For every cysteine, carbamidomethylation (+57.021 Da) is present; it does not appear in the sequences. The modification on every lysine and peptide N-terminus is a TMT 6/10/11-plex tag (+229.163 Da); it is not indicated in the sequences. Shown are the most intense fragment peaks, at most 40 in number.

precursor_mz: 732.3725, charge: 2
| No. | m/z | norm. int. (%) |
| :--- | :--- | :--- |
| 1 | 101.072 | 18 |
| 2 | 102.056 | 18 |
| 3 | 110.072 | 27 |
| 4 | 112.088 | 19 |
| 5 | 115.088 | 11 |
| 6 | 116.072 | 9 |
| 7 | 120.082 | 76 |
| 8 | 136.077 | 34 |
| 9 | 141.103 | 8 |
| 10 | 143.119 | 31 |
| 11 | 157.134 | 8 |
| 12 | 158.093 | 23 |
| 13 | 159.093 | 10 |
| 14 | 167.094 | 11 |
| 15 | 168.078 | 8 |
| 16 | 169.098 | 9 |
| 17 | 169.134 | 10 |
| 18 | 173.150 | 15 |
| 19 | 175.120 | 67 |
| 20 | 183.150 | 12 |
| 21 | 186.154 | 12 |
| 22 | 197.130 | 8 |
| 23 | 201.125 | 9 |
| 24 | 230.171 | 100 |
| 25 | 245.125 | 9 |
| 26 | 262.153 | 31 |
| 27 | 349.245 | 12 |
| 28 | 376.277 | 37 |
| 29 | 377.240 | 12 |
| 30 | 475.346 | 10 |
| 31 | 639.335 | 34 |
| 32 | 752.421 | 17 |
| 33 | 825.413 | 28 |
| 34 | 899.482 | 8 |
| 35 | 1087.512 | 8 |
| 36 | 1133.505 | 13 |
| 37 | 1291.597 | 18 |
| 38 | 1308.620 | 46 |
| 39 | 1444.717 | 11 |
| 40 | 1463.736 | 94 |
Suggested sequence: FFDLFSSESR
Conf.: 99%
Modified residues: only the fixed ones
Matched intensity: 59%
Backbone bonds with an ion: 6 of 9
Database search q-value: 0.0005
From protein: NADH dehydrogenase chain L (nuoL, Q0KCR9)
Location: 31-40
Protein's organism: Cupriavidus necator
Peak annotations: 230.17 (cleaved tag), 1463.74 (precursor), 120.08 (imm. F), 175.12 (y1), 639.34 (b3), 262.15 (y2), 825.41 (y7), 158.09 (y1-NH3), 112.09 (imm. R-NH3), 102.06 (imm. E), 752.42 (b4), 377.24 (b1), 349.25 (a1), 245.13 (y2-NH3), 1087.51 (y9), 899.48 (b5)

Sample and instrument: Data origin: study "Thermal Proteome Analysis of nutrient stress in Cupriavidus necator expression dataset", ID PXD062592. The sample under study is from Cupriavidus necator H16. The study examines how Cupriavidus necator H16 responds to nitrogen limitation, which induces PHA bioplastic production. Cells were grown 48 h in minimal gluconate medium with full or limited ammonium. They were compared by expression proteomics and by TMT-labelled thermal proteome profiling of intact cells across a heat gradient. Experimental condition: strain: H16; material: cells. Cleavage enzyme: trypsin. The experiment used Q Exactive as its mass spectrometer. Note that fragments of known charge are reported as if singly charged.